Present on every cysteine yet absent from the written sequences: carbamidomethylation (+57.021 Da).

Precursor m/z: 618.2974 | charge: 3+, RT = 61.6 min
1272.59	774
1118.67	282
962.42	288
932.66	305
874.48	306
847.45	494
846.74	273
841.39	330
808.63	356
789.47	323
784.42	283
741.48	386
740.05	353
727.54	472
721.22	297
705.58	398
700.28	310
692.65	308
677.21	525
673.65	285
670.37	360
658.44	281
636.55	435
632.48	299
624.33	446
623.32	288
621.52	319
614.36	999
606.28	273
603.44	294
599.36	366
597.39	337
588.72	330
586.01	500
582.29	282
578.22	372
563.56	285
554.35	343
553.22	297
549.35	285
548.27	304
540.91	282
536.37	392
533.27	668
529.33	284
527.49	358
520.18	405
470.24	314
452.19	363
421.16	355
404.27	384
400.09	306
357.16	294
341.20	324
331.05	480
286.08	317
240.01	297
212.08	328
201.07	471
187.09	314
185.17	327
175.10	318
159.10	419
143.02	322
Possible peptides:
1. CGILHPGEDFLCLEGK(+8)	0.60
2. CGIIHPGEDFLCLEGK(+8)	0.35
The I/L forms fit the peaks equally well.
Measured neutral mass: 1851.870 Da
Ions assigned for the leading candidate:
y5	614.36
y11	1272.59
b3	331.05
y6	727.54
y12^2	705.58
y10^2	588.72
y2	212.08
y3	341.20
b12^2	700.28
y7	874.48
a5	553.22
y9	1118.67
y15^2	846.74

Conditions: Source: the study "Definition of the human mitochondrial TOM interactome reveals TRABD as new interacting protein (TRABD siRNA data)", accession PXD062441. Taxon: Homo sapiens. Sample conditions: strain: HEK293 Flp-In T-REx; material: whole cell lysate; medium: SILAC DMEM high glucose with 10% dialyzed FBS; time: 72 h after siRNA transfection; silac mix: TRABD siRNA versus non-targeting siRNA. Proteolytic enzyme: trypsin. MS/MS on Orbitrap Ascend, fragmentation by HCD. Fragments were measured at unit resolution, so match them within 0.5 m/z.